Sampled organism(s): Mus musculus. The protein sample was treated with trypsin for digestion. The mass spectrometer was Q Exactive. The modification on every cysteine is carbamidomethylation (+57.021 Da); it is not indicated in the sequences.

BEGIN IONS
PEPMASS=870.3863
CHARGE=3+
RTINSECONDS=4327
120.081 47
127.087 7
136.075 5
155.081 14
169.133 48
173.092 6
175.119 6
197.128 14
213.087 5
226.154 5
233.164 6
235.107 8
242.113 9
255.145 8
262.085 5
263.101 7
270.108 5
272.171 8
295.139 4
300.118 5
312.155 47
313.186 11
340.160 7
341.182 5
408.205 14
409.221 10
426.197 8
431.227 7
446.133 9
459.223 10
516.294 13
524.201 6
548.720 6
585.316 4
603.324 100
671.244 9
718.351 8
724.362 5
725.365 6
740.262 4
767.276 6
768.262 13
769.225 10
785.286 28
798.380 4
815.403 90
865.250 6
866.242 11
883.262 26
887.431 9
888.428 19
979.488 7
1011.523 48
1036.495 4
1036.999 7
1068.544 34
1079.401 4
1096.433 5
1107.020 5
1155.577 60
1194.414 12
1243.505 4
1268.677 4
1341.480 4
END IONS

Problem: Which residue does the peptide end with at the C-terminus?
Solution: The residue is arginine (R).

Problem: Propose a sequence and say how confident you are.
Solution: TCDS(ph)PQNPVDFISGPVPDSPFPR (probable)

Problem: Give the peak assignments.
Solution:
mz,ion
120.08,Imm-F
127.09,int GP-CO
155.08,int GP
169.13,int PV-CO
175.12,y1
197.13,int PV
213.09,int PD
235.11,int DF-CO
242.11,int SGP
255.15,y2-NH3
262.09,b2
263.10,int DF
272.17,y2
300.12,int PDS
312.16,int PVD
340.16,int PQN
341.18,int SGPV
408.21,y7++
426.20,int NPVD
446.13,b4-H3PO4
459.22,int PVDF
516.29,y4
585.32,y5-H2O
603.32,y5
671.24,b6-H3PO4
718.35,y6
769.23,b6
785.29,b7-H3PO4
798.38,y7-NH3
815.40,y7
865.25,b7-H2O
866.24,b7-NH3
883.26,b7
1011.52,y9
1068.54,y10
1096.43,b10-H3PO4
1155.58,y11
1194.41,b10
1243.51,b11-H3PO4
1341.48,b11